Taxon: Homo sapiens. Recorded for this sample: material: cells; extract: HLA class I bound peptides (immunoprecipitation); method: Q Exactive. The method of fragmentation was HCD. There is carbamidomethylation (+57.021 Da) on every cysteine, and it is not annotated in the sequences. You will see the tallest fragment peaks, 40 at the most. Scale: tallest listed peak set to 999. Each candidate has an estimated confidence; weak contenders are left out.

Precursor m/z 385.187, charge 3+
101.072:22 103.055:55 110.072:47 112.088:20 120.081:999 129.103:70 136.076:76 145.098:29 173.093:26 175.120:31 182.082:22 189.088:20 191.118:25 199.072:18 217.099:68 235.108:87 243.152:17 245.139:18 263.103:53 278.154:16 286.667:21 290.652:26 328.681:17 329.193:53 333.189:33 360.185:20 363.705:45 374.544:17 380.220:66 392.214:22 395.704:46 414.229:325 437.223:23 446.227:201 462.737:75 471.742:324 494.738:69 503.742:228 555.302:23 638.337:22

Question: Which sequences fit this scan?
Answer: FDTAM[+15.9949]SRPGR
Match probability: 0.99

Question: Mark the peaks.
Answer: immonium R-NH3 112.088; immonium F 120.081; int TA-CO 145.098; int TA 173.093; y1 175.120; a2 235.108; y4 2+ 243.152; b2 263.103; y5-NH3 2+ 278.154; y5 2+ 286.667; y3 329.193; y6 2+ 360.185; y7-CH4SO 2+ 363.705; y7 2+ 395.704; y8-CH4SO 2+ 414.229; y8-H2O 2+ 437.223; y8 2+ 446.227; y9-CH4SO 2+ 471.742; y9-H2O 2+ 494.738; y9 2+ 503.742; y5-NH3 555.302